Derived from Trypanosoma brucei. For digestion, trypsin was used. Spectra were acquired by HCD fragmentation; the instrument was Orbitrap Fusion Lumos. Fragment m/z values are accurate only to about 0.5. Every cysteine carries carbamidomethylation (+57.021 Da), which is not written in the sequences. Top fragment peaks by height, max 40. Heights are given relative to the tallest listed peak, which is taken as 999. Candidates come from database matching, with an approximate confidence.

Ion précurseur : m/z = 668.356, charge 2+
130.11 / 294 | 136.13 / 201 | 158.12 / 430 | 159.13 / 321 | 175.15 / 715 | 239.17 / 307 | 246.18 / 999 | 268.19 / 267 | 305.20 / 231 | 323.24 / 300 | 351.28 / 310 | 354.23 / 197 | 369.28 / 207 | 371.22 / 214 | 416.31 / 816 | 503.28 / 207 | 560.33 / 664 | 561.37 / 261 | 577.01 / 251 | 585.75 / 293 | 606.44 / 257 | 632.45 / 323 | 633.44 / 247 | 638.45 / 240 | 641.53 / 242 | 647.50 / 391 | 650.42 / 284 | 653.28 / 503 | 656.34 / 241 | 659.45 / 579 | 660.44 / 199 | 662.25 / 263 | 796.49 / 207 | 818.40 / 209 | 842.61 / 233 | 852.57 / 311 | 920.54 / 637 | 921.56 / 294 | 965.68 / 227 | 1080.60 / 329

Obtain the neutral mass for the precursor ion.
That works out to 1334.697 Da: (m/z − 1.00728) × 2.

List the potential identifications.
1) VRDLGYTDALGR | confident, 99%

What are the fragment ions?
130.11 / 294 [unassigned] | 136.13 / 201 [immonium Y] | 158.12 / 430 [y1-NH3] | 159.13 / 321 [unassigned] | 175.15 / 715 [y1] | 239.17 / 307 [b2-NH3] | 246.18 / 999 [unassigned] | 268.19 / 267 [unassigned] | 305.20 / 231 [unassigned] | 323.24 / 300 [unassigned] | 351.28 / 310 [unassigned] | 354.23 / 197 [b3-NH3] | 369.28 / 207 [unassigned] | 371.22 / 214 [b3] | 416.31 / 816 [y4] | 503.28 / 207 [unassigned] | 560.33 / 664 [unassigned] | 561.37 / 261 [unassigned] | 577.01 / 251 [unassigned] | 585.75 / 293 [unassigned] | 606.44 / 257 [unassigned] | 632.45 / 323 [y6] | 633.44 / 247 [unassigned] | 638.45 / 240 [unassigned] | 641.53 / 242 [unassigned] | 647.50 / 391 [unassigned] | 650.42 / 284 [unassigned] | 653.28 / 503 [unassigned] | 656.34 / 241 [unassigned] | 659.45 / 579 [prec-H2O++] | 660.44 / 199 [unassigned] | 662.25 / 263 [unassigned] | 796.49 / 207 [unassigned] | 818.40 / 209 [unassigned] | 842.61 / 233 [unassigned] | 852.57 / 311 [y8] | 920.54 / 637 [b8] | 921.56 / 294 [b8 13C] | 965.68 / 227 [y9] | 1080.60 / 329 [y10]

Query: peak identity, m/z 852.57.
The m/z 852.57 peak is y8, meaning the last 8 residues (GYTDALGR), charge 1+.

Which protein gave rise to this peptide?
Uncharacterized protein (Tb08.5H5.480, Q57UJ2), residues 1057 to 1068.

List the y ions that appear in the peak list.
y1, y4, y6, y8, y9 and y10.

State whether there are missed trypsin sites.
Missed sites: 1, after R2.